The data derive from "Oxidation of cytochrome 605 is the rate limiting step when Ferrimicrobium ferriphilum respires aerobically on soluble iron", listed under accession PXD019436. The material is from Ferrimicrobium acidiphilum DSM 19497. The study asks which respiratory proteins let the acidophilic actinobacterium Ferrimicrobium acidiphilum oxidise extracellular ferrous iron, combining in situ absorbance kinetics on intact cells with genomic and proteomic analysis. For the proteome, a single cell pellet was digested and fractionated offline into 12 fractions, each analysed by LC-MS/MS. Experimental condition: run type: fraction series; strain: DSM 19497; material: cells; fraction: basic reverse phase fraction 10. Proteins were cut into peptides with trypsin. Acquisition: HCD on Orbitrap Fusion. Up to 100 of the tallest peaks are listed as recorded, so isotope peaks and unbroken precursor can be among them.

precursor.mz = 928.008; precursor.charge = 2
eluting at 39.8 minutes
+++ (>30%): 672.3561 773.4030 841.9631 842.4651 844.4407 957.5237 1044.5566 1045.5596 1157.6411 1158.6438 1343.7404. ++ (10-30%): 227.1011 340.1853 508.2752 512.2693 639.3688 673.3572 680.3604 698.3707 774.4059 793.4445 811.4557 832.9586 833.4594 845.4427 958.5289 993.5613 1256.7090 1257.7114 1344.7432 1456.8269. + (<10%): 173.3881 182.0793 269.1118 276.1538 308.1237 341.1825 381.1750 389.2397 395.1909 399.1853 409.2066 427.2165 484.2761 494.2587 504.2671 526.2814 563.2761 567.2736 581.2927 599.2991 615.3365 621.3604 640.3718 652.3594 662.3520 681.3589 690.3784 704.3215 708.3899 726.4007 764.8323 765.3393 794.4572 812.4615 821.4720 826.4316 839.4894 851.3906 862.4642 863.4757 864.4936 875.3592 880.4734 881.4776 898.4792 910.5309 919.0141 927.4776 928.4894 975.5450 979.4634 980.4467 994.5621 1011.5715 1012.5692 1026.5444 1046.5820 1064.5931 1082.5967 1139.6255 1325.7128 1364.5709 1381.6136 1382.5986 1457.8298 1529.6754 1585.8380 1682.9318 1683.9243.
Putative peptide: TAPELSVLSIATPADLEK - very high, 99%
Modifications: none; Calculated monoisotopic mass: 1853.9986 Da; Measured neutral mass: 1854.001 Da; Residues whose order the peaks leave open: T1-A2, P13-A14, E17-K18
Fragment matches:
  276.1538 y2
  389.2397 y3
  504.2671 y4
  672.3561 y6
  773.4030 y7
  844.4407 y8
  957.5237 y9
  1044.5566 y10
  1157.6411 y11
  1256.7090 y12
  1343.7404 y13
  1456.8269 y14
  793.4445 y15^2+
  1682.9318 y16
  841.9631 y16^2+
  399.1853 b4
  512.2693 b5
  599.2991 b6
  698.3707 b7
  811.4557 b8
  898.4792 b9
  1011.5715 b10
  826.4316 y8-H2O
  1026.5444 y10-H2O
  1139.6255 y11-H2O
  832.9586 y16-H2O^2+
  381.1750 b4-H2O
  494.2587 b5-H2O
  581.2927 b6-H2O
  680.3604 b7-H2O
  880.4734 b9-H2O
  993.5613 b10-H2O
  1064.5931 b11-H2O
  484.2761 a5
  227.1011 internal PE
  340.1853 internal PEL
  341.1825 internal ATPA
  427.2165 internal PELS
  639.3688 internal PELSVL
  640.3718 internal PELSVL M+1
  673.3572 y6 M+1
  681.3589 b7-H2O M+1
  774.4059 y7 M+1
  812.4615 b8 M+1
  833.4594 y16-H2O^2+ M+1
  842.4651 y16^2+ M+1
  845.4427 y8 M+1
  881.4776 b9-H2O M+1
  958.5289 y9 M+1
  994.5621 b10-H2O M+1
  1012.5692 b10 M+1
  1045.5596 y10 M+1
  1158.6438 y11 M+1
  1257.7114 y12 M+1
  1344.7432 y13 M+1
  1457.8298 y14 M+1
  1683.9243 y16 M+1